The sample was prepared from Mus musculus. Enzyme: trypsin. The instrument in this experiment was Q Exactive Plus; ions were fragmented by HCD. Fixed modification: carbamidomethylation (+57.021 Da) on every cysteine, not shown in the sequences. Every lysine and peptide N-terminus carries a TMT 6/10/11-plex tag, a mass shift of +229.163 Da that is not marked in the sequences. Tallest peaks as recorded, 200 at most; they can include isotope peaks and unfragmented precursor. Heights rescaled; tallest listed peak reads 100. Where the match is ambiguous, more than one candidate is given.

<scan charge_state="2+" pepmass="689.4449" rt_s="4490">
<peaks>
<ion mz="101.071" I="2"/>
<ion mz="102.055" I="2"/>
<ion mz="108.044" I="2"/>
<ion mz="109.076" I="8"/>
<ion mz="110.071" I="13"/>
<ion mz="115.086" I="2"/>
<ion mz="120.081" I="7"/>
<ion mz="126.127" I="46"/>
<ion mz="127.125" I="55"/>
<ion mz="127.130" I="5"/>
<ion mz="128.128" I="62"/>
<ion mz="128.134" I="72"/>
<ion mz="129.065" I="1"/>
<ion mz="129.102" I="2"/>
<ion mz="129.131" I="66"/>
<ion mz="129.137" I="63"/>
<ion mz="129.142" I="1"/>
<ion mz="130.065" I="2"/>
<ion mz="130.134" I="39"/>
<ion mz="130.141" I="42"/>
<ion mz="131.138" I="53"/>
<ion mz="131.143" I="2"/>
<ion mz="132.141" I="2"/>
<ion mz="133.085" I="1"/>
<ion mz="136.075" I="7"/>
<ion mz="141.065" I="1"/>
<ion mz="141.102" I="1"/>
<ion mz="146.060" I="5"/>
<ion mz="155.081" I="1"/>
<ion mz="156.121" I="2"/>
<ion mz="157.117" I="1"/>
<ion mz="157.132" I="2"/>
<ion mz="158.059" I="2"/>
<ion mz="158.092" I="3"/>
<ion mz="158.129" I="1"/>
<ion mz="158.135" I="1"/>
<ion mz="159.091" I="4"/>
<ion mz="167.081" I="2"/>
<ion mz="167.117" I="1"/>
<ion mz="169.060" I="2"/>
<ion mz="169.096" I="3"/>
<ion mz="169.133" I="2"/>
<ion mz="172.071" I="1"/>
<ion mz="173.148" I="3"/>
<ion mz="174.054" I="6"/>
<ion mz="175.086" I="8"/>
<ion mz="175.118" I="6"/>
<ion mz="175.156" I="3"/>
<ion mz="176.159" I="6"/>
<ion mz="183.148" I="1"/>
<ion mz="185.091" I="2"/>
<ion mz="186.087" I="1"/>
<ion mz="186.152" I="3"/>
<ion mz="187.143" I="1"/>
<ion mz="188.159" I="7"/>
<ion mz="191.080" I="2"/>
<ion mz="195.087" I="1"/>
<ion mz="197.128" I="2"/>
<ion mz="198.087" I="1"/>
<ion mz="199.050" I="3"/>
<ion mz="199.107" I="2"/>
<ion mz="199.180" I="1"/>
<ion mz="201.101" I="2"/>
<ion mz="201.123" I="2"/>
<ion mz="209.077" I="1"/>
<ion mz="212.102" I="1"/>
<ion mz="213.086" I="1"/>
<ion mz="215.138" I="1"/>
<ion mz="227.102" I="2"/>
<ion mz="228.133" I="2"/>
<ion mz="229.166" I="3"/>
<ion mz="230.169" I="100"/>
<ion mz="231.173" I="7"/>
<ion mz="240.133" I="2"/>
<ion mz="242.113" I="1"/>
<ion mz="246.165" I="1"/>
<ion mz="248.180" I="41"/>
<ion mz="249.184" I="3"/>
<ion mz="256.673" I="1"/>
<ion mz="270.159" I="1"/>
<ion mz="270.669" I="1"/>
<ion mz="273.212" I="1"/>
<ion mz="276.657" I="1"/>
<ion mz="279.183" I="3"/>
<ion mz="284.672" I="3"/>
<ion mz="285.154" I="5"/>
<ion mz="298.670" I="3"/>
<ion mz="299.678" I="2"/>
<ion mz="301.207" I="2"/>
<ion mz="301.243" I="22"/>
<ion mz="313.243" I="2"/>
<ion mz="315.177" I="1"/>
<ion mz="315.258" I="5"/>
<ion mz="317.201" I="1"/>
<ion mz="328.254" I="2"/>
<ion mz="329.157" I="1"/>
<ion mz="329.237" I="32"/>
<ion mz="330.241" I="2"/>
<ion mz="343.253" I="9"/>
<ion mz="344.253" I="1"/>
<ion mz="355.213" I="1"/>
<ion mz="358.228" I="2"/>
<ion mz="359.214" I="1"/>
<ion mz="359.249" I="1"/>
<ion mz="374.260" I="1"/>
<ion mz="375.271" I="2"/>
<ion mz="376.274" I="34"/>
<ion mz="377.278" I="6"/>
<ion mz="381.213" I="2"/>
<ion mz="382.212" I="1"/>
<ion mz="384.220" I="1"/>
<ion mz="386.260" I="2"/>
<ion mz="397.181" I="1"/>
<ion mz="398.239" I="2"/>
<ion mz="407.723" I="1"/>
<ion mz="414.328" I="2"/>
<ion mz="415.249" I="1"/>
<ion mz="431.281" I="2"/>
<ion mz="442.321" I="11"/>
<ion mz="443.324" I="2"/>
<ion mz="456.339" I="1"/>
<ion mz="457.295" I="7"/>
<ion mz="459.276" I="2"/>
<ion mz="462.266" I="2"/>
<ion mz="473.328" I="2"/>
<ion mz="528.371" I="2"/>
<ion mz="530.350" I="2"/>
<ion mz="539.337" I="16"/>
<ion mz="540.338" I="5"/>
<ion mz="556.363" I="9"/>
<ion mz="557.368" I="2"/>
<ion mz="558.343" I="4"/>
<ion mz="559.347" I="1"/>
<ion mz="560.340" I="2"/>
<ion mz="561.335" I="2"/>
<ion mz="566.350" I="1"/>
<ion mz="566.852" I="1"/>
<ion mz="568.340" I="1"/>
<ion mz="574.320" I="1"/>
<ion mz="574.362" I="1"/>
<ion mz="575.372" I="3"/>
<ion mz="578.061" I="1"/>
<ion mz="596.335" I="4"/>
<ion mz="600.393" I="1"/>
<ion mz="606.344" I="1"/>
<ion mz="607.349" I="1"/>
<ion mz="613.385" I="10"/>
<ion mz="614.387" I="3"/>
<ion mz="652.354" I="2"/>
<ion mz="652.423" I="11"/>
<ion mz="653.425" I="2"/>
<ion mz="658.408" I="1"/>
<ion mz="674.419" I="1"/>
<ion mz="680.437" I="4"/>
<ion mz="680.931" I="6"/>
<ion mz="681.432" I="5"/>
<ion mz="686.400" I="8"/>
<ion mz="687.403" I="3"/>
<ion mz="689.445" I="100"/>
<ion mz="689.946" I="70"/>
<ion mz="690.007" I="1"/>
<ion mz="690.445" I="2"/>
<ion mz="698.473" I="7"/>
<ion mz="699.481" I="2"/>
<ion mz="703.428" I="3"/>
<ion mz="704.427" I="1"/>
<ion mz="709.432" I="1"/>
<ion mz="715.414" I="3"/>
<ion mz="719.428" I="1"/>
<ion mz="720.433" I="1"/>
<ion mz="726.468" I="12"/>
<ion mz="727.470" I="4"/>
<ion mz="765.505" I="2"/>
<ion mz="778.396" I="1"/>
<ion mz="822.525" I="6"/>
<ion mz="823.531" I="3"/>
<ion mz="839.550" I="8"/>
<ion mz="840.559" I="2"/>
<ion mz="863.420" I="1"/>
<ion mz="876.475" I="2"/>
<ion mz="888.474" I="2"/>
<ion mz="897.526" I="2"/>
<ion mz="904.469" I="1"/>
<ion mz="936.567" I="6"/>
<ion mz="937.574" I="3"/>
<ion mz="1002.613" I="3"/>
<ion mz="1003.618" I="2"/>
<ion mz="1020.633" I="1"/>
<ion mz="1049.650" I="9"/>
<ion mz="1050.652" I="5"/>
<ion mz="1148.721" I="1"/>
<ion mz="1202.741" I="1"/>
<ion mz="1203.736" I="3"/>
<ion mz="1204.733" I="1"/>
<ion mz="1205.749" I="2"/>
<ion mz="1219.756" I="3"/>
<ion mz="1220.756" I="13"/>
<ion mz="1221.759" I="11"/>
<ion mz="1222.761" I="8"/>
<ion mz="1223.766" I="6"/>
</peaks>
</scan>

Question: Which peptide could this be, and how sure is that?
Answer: VLNGLLYK [very high, 99%]

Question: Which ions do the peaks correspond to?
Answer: 230.17 (whole tag), 689.45 (precursor²⁺), 128.13 (reporter ion), 689.95 (precursor²⁺ 13C), 129.13 (reporter ion), 129.14 (reporter ion), 128.13 (reporter ion), 127.13 (reporter ion), 131.14 (reporter ion), 126.13 (reporter ion), 130.14 (reporter ion), 130.13 (reporter ion), 376.27 (y1), 329.24 (b1), 301.24 (a1), 539.34 (y2), 726.47 (b5), 442.32 (b2), 652.42 (y3), 613.39 (b4), 1049.65 (y7), 556.36 (b3), 839.55 (b6), 231.17 (whole tag 13C), 698.47 (a5), 136.08 (imm(Y)), 822.53 (y5), 936.57 (y6), 680.93 (precursor-NH3²⁺), 377.28 (y1 13C), 681.43 (precursor-NH3²⁺ 13C), 127.13 (reporter ion), 285.15 (internal-LNG), 1050.65 (y7 13C), 540.34 (y2 13C), 680.44 (precursor-H2O²⁺), 727.47 (b5 13C), 937.57 (y6 13C), 823.53 (y5 13C), 1002.61 (b7), 614.39 (b4 13C), 330.24 (b1 13C), 653.43 (y3 13C), 1003.62 (b7 13C), 840.56 (b6 13C), 132.14 (reporter ion 13C), 699.48 (a5 13C), 131.14 (reporter ion), 690.45 (precursor²⁺ 13C2), 557.37 (b3 13C), 765.51 (y4), 528.37 (a3), 414.33 (a2), 398.24 (internal-LNGL), 443.32 (b2 13C), 129.14 (reporter ion), 359.25 (y1-NH3)

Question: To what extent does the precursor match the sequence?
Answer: The calculated m/z equals 689.4471; accordingly, the error equals -3.2 ppm.

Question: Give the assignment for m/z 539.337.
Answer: At m/z 539.337: y2, corresponding to the last 2 residues (YK), charge 1+.